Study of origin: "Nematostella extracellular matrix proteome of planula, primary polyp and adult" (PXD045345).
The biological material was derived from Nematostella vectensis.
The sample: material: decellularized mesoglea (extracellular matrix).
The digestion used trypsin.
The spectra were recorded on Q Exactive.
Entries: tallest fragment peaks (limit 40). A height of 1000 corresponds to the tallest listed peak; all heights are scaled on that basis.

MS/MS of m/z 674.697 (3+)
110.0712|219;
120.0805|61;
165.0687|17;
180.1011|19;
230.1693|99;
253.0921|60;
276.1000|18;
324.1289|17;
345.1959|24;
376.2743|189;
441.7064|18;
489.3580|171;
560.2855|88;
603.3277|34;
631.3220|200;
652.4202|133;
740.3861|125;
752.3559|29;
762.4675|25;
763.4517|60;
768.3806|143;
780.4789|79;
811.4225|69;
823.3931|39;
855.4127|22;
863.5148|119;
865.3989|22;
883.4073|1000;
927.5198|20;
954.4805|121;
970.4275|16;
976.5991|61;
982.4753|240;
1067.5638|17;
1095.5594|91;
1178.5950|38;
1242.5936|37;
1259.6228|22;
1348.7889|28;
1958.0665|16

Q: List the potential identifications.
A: (tmt)-DSQAHDVLM(ox)QYLK(tmt)
ID confidence: 0.99

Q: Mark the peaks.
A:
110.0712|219 [imm(H)];
120.0805|61 [unassigned];
165.0687|17 [unassigned];
180.1011|19 [unassigned];
230.1693|99 [tag ion];
253.0921|60 [HD internal];
276.1000|18 [M(ox)Q internal];
324.1289|17 [AHD internal];
345.1959|24 [b1];
376.2743|189 [y1];
441.7064|18 [unassigned];
489.3580|171 [y2];
560.2855|88 [b3];
603.3277|34 [a4];
631.3220|200 [b4];
652.4202|133 [y3];
740.3861|125 [a5];
752.3559|29 [unassigned];
762.4675|25 [y4-H2O];
763.4517|60 [y4-NH3];
768.3806|143 [b5];
780.4789|79 [y4];
811.4225|69 [unassigned];
823.3931|39 [unassigned];
855.4127|22 [a6];
863.5148|119 [y5-CH4SO];
865.3989|22 [b6-H2O];
883.4073|1000 [b6];
927.5198|20 [y5];
954.4805|121 [a7];
970.4275|16 [unassigned];
976.5991|61 [y6-CH4SO];
982.4753|240 [b7];
1067.5638|17 [a8];
1095.5594|91 [b8];
1178.5950|38 [b9-CH4SO];
1242.5936|37 [b9];
1259.6228|22 [unassigned];
1348.7889|28 [unassigned];
1958.0665|16 [unassigned]

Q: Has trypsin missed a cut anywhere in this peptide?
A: None present.

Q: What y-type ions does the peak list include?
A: y1, y2, y3, y4 and y5.